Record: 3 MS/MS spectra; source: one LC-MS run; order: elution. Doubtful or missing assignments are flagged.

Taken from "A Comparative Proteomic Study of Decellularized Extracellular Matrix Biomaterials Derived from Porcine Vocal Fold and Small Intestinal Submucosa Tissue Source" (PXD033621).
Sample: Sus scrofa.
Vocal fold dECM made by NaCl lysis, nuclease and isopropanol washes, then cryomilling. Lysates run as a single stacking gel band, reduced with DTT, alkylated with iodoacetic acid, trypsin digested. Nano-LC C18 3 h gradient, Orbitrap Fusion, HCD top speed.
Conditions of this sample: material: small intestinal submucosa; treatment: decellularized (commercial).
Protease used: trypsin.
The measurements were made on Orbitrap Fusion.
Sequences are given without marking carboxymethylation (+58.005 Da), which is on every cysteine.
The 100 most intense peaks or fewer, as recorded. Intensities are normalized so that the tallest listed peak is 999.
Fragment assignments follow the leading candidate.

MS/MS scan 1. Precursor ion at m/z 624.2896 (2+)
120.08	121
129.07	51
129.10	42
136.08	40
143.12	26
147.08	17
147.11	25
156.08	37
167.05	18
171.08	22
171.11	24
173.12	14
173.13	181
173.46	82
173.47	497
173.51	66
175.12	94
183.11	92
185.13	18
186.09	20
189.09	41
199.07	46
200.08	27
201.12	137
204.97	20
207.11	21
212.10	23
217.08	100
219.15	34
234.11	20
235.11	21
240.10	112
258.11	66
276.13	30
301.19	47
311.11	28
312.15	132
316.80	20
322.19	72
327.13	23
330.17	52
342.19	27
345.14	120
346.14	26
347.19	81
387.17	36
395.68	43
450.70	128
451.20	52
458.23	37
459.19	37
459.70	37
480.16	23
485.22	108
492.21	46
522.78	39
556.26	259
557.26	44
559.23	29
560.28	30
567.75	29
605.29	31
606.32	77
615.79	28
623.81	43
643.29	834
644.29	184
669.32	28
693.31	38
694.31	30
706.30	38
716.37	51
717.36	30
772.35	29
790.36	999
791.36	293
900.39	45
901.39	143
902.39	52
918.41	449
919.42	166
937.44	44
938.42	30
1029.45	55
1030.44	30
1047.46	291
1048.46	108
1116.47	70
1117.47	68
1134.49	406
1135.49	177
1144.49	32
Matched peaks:
mz,ion
175.12,y1 +R
322.19,y2 +F
485.22,y3 +M[+31.9898]
556.26,y4 +A
643.29,y5 +S
790.36,y6 +F
395.68,y6²⁺
918.41,y7 +Q
1047.46,y8 +E
1134.49,y9 +S
567.75,y9²⁺
201.12,b2 +IS
330.17,b3 +E
458.23,b4 +Q
605.29,b5 +F
772.35,y6-H2O
387.17,y6-NH3²⁺
901.39,y7-NH3
450.70,y7-H2O²⁺
1029.45,y8-H2O
1116.47,y9-H2O
559.23,y9-NH3²⁺
183.11,b2-H2O
312.15,b3-H2O
173.13,a2
189.09,int SE-CO
199.07,int SE-H2O
207.11,int FS-CO
217.08,int SE
235.11,int FS
240.10,int EQ-H2O
258.11,int EQ
276.13,int QF
311.11,int M[+31.9898]F
327.13,int SEQ-H2O
345.14,int SEQ
492.21,int SEQF
120.08,immonium F
346.14,int SEQ M+1
451.20,y7-H2O²⁺ M+1
557.26,y4 M+1
644.29,y5 M+1
791.36,y6 M+1
902.39,y7-NH3 M+1
919.42,y7 M+1
1030.44,y8-H2O M+1
1048.46,y8 M+1
1135.49,y9 M+1
Suggested sequence: ISEQFSAM[+31.9898]FR
Estimated probability: 90%
Calculated monoisotopic mass: 1246.5652 Da

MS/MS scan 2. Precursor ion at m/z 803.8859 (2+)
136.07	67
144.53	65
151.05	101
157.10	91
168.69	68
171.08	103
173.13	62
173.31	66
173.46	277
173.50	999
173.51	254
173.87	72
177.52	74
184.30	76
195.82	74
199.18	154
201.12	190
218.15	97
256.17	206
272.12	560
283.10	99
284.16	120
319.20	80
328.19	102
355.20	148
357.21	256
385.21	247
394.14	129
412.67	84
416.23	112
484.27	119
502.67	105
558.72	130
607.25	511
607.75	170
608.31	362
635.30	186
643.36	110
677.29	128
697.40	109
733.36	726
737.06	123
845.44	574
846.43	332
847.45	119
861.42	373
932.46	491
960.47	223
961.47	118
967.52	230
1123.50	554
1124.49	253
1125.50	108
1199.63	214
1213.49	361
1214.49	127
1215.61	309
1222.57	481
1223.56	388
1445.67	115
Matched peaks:
mz,ion
218.15,y2 +AK
319.20,y3 +T
635.30,y7
861.42,y9 +P[+15.9949]L
1123.50,y11 +M[+15.9949]D
1222.57,y12 +V
157.10,b2 +GV
272.12,b3 +D
385.21,b4 +I
484.27,b5 +V
201.12,y2-NH3
357.21,a4
284.16,int P[+15.9949]LG
328.19,int VDI
1124.49,y11 M+1
1125.50,y11 M+2
1223.56,y12 M+1
Suggested sequence: GVDIVM[+15.9949]DP[+15.9949]LGGSDTAK
Estimated probability: 70%

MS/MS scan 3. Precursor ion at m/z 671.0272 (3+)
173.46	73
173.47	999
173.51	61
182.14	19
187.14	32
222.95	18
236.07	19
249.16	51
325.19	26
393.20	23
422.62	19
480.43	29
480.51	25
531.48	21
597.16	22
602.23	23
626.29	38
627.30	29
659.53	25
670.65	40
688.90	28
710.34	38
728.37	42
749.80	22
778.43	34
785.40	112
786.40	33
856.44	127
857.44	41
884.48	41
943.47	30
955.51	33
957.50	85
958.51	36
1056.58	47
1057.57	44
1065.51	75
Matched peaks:
mz,ion
785.40,y7
393.20,y7²⁺
856.44,y8 +A
955.51,y9 +V
325.19,b3 +IPN
957.50,b9
1056.58,b10 +V
857.44,y8 M+1
958.51,b9 M+1
Suggested sequence: IPNIYAIGDVVAGPM[+31.9898]LAHK
Estimated probability: 25%